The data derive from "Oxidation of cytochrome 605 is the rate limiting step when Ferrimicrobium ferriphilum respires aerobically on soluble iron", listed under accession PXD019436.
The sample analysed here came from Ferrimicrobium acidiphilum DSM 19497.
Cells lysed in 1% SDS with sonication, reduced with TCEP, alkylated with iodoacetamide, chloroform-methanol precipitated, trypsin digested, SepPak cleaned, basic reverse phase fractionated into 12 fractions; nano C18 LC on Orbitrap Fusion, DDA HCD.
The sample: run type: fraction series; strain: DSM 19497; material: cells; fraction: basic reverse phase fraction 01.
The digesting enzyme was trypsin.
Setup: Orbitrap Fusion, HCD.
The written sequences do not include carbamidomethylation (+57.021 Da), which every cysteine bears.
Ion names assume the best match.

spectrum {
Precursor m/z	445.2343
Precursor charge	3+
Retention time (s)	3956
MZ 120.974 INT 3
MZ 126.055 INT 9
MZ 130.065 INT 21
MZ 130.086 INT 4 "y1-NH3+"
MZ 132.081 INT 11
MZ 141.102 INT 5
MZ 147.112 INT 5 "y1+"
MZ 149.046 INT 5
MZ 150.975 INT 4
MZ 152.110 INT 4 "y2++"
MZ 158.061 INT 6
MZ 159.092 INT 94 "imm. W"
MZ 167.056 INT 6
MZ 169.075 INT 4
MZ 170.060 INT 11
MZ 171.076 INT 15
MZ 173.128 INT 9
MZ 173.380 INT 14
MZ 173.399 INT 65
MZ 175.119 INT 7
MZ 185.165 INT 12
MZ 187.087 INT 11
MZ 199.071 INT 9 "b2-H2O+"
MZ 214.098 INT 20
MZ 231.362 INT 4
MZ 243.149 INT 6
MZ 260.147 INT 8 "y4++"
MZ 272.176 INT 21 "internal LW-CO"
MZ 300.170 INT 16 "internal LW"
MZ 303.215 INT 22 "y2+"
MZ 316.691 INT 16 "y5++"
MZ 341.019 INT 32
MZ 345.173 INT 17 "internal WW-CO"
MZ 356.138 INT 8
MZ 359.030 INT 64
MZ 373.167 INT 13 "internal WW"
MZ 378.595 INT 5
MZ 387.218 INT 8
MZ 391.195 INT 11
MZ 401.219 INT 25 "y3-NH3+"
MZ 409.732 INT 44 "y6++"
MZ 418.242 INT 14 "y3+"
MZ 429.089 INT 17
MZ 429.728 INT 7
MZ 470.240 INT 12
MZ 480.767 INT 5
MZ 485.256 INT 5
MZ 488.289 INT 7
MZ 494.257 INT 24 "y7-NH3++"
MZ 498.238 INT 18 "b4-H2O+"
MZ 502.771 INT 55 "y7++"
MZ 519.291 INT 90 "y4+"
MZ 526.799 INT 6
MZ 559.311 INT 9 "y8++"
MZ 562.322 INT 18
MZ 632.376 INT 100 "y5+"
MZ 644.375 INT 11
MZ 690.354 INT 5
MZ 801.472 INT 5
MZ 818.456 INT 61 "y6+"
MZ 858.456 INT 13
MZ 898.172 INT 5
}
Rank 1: ESLWWLTDRK (99%)
PTMs: none | Calculated monoisotopic mass: 1332.6826 Da | Precursor mass error: -1.2 ppm | Bonds covered: 8 of 9 | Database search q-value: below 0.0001 | Source protein: ATP-binding protein (FEAC_18530, A0A0D8FTV0) | Residues: 39-48 | Protein's organism: Ferrimicrobium acidiphilum | Observed mass: 1332.681 Da | Stretches of unproven order: E1-S2